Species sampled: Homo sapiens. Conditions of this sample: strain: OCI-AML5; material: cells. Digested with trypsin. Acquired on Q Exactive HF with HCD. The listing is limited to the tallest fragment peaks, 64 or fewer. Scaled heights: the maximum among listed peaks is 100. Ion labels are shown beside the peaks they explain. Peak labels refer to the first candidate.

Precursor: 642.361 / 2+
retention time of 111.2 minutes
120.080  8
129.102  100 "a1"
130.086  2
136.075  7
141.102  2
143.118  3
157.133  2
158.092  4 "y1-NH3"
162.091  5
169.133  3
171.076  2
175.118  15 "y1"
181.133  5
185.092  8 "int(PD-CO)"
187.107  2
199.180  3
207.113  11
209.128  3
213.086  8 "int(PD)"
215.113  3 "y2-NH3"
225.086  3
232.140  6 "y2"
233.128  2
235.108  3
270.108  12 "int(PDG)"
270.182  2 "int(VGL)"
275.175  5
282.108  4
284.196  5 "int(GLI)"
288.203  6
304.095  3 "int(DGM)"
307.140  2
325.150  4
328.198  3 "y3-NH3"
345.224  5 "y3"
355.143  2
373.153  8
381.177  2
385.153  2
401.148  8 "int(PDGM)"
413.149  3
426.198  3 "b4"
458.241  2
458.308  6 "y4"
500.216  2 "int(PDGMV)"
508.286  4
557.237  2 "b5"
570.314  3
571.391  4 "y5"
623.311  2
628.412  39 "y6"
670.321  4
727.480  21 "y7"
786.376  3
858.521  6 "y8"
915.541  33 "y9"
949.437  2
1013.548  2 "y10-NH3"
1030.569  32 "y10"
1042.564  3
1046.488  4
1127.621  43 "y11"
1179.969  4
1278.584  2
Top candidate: [Carbamidomethyl]-VPDGMVGLIIGR
Match confidence: very likely
Chemical formula: C56H98N16O16S | Monoisotopic mass: 1282.7067 Da | Share of listed intensity explained: 73% | Bond coverage: 11 of 11 | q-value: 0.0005 | Protein: Far upstream element-binding protein 2 (KHSRP, Q92945) | Position in protein: 151-162 | Species: Homo sapiens | Neutral mass: 1282.707 Da